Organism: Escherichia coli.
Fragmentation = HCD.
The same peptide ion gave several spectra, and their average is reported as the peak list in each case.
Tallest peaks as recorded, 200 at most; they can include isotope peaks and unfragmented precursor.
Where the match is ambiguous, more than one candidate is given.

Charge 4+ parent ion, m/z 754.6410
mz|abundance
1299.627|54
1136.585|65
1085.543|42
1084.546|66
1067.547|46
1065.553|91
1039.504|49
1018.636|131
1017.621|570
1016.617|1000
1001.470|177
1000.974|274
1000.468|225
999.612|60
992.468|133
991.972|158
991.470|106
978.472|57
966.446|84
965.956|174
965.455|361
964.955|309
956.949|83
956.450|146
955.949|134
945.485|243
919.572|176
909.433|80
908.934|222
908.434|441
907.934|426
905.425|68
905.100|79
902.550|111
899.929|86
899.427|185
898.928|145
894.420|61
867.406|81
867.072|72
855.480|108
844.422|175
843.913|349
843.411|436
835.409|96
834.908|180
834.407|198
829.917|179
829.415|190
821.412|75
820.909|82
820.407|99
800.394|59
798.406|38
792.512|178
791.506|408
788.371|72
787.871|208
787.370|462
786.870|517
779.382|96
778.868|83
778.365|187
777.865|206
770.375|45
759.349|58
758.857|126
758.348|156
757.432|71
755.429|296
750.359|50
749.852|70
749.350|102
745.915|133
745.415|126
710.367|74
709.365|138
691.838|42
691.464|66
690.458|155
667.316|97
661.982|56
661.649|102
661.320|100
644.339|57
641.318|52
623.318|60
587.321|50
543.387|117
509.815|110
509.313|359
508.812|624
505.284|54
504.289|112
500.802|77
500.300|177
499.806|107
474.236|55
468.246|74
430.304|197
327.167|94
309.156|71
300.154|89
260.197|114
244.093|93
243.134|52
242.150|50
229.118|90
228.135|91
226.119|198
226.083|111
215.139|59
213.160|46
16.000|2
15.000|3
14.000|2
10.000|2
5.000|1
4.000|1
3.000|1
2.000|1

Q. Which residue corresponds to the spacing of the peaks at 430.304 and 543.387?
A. The observed gap, 113.083, agrees with the residue mass of leucine or isoleucine (L/I), 113.084.

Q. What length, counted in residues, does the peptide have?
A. Residue count: 26.

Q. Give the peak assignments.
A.
* 260.197 = y2
* 430.304 = y4
* 543.387 = y5
* 690.458 = y6
* 791.506 = y7
* 919.572 = y8
* 1016.617 = y9
* 508.812 = y9 2+
* 623.318 = b5
* 1299.627 = b10
* 786.870 = b13 2+
* 843.411 = b14 2+
* 907.934 = b15 2+
* 964.955 = b16 2+
* 1000.468 = b17 2+
* 667.316 = b17 3+
* 499.806 = y9-H2O 2+
* 500.300 = y9-NH3 2+
* 468.246 = b4-H2O
* 641.318 = b10-H2O 2+
* 691.838 = b11-H2O 2+
* 749.350 = b12-H2O 2+
* 777.865 = b13-H2O 2+
* 834.407 = b14-H2O 2+
* 898.928 = b15-H2O 2+
* 899.427 = b15-NH3 2+
* 955.949 = b16-H2O 2+
* 991.470 = b17-H2O 2+
* 991.972 = b17-NH3 2+
* 215.139 = int IT
* 226.083 = int EN-H2O
* 226.119 = int PQ
* 229.118 = int DI
* 243.134 = int LE
* 244.093 = int EN
* 300.154 = int GLE
* 309.156 = int PQT-H2O
* 327.167 = int PQT
* 474.236 = int PQTF
* 587.321 = int PQTFI
* 644.339 = int PQTFIG
* 500.802 = y9-NH3 2+ 13C
* 509.313 = y9 2+ 13C
* 509.815 = y9 2+ 13C2
* 691.464 = y6 13C
* 749.852 = b12-H2O 2+ 13C
* 750.359 = b12-H2O 2+ 13C2
* 778.365 = b13-H2O 2+ 13C
* 778.868 = b13-H2O 2+ 13C2
* 779.382 = b13-H2O 2+ 13C3
* 787.370 = b13 2+ 13C
* 787.871 = b13 2+ 13C2
* 788.371 = b13 2+ 13C3
* 792.512 = y7 13C
* 834.908 = b14-H2O 2+ 13C
* 835.409 = b14-H2O 2+ 13C2
* 843.913 = b14 2+ 13C
* 844.422 = b14 2+ 13C2
* 899.929 = b15-NH3 2+ 13C
* 908.434 = b15 2+ 13C
* 908.934 = b15 2+ 13C2
* 909.433 = b15 2+ 13C3
* 956.450 = b16-H2O 2+ 13C
* 956.949 = b16-H2O 2+ 13C2
* 965.455 = b16 2+ 13C
* 965.956 = b16 2+ 13C2
* 966.446 = b16 2+ 13C3
* 992.468 = b17-NH3 2+ 13C
* 1000.974 = b17 2+ 13C
* 1001.470 = b17 2+ 13C2
* 1017.621 = y9 13C
* 1018.636 = y9 13C2

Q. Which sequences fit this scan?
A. EDKIHYREDITDGLENAPQTFIGLLK (firm, 99%)